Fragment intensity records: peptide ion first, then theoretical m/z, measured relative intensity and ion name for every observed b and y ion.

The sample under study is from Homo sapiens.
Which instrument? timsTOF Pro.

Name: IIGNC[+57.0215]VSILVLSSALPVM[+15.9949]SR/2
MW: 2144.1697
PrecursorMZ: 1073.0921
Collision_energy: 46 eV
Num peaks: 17
409.186 658 y3
558.270 316 b5
605.308 999 y5
657.339 760 b6
718.392 700 y6
744.371 367 b7
789.429 546 y7
857.455 384 b8
876.461 85 y8
963.493 205 y9
970.539 94 b9
1069.607 444 b10
1076.577 845 y10
1182.692 248 b11
1288.729 265 y12
1488.845 230 y14
1540.877 222 b15

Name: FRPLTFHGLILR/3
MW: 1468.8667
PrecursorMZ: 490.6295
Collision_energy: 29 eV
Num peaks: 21
288.203 130 y2
304.177 207 b2
354.729 341 y6++
401.230 111 b3
401.287 270 y3
428.264 71 y7++
450.248 217 b7++
478.759 182 b8++
478.787 175 y8++
514.314 58 b4
514.371 123 y4
571.393 999 y5
583.856 219 y10++
591.843 165 b10++
615.361 244 b5
708.452 535 y6
762.430 357 b6
855.520 111 y7
899.489 142 b7
956.510 115 b8
956.568 96 y8

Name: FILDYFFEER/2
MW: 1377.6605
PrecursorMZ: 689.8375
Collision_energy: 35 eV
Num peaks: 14
175.119 527 y1
261.160 343 b2
304.162 105 y2
374.244 276 b3
433.204 167 y3
489.271 209 b4
580.273 999 y4
652.334 100 b5
727.341 389 y5
890.404 263 y6
946.471 188 b7
1005.431 305 y7
1118.515 598 y8
1231.599 217 y9

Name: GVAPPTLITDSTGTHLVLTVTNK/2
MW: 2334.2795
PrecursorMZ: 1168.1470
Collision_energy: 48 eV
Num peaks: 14
325.187 205 b4
362.203 370 y3
422.240 999 b5
461.272 274 y4
523.287 602 b6
562.320 643 y5
636.372 602 b7
675.404 848 y6
749.456 561 b8
774.472 725 y7
850.503 835 b9
887.556 356 y8
1182.684 410 y11
1485.791 602 y14

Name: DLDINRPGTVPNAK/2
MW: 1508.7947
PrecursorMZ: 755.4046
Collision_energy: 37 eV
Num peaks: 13
218.150 747 y2
344.145 81 b3
429.246 999 y4
457.229 219 b4
528.314 382 y5
571.272 203 b5
686.383 747 y7
727.373 422 b6
783.436 520 y8
1053.580 89 y10
1081.564 487 b10
1281.691 366 y12
1292.659 203 b12

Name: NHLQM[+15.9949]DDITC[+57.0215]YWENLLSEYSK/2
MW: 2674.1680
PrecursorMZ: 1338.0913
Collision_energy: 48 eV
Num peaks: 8
234.145 889 y2
365.193 310 b3
526.251 460 y4
613.283 749 y5
726.367 999 y6
870.341 360 b7
953.494 320 y8
1084.473 100 b9

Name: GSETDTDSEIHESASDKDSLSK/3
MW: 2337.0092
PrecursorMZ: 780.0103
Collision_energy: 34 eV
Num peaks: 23
274.103 318 b3
375.151 452 b4
434.261 337 y4
490.178 191 b5
519.259 363 y10++
591.226 216 b6
651.260 414 b12++
652.310 274 y12++
706.253 248 b7
708.852 554 y13++
792.410 140 y7
816.889 547 y15++
874.403 350 y16++
879.442 382 y8
922.327 318 b9
924.927 458 y17++
950.479 64 y9
982.440 375 y18++
1032.964 999 y19++
1037.511 140 y10
1097.485 445 y20++
1172.470 70 b11
1303.612 235 y12

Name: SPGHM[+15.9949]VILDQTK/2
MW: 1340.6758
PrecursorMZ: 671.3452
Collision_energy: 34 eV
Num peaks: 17
248.160 409 y2
376.219 915 y3
379.172 855 b4
491.246 578 y4
526.208 891 b5
604.330 295 y5
625.276 999 b6
717.414 229 y6
738.360 337 b7
816.483 259 y7
851.444 367 b8
963.518 295 y8
966.471 319 b9
1094.530 126 b10
1100.577 331 y9
1157.598 78 y10
1195.578 72 b11

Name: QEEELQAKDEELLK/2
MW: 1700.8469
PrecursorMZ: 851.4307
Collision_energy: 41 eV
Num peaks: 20
258.108 242 b2
260.197 614 y2
373.281 472 y3
387.151 515 b3
502.324 881 y4
516.194 236 b4
629.278 434 b5
631.366 422 y5
746.393 391 y6
757.336 496 b6
828.373 360 b7
874.488 379 y7
945.525 633 y8
956.468 174 b8
1071.495 143 b9
1073.584 999 y9
1186.668 149 y10
1329.580 174 b11
1442.665 310 b12
1444.753 304 y12

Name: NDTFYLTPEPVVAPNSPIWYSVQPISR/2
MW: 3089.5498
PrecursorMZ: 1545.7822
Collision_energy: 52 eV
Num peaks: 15
472.288 562 y4
600.346 646 y5
641.257 369 b5
699.415 395 y6
754.341 411 b6
786.447 512 y7
855.388 596 b7
949.510 311 y8
1081.484 92 b9
1277.605 277 b11
1345.726 92 y11
1447.710 84 b13
1544.763 336 b14
1546.801 999 y13
1643.854 353 y14